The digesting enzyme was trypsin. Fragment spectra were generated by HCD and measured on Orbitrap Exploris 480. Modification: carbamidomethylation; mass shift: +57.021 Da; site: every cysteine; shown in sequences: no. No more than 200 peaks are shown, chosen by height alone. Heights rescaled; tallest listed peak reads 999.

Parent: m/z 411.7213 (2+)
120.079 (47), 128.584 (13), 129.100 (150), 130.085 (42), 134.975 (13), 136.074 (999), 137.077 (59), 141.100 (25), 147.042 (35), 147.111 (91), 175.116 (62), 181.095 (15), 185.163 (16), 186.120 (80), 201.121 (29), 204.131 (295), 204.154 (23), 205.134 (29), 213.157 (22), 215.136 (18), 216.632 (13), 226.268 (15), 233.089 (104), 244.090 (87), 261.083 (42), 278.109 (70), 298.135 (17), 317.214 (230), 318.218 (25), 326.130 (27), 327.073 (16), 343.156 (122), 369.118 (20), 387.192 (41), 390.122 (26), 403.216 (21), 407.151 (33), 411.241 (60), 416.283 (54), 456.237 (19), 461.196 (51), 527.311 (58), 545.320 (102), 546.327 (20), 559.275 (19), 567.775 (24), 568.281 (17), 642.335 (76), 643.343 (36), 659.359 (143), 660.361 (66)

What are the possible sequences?
* YNEVLGK (prob. 99%)

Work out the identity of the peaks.
y1 at 147.111, y2 at 204.131, y3 at 317.214, y4 at 416.283, y5 at 545.320, y6 at 659.359, b2 at 278.109, b3 at 407.151, y1-H2O at 129.100, y1-NH3 at 130.085, y2-H2O at 186.120, y5-H2O at 527.311, y6-NH3 at 642.335, b2-NH3 at 261.083, b3-NH3 at 390.122, VL-CO internal at 185.163, VL internal at 213.157, NE internal at 244.090, NEV internal at 343.156, NEVL internal at 456.237, Y immonium at 136.074, Y immonium+i at 137.077, y2+i at 205.134, y3+i at 318.218, y5+i at 546.327, y6-NH3+i at 643.343, y6+i at 660.361

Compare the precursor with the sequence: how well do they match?
Error in ppm: -0.3 (calculated m/z 411.7214).

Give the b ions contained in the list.
b2 and b3.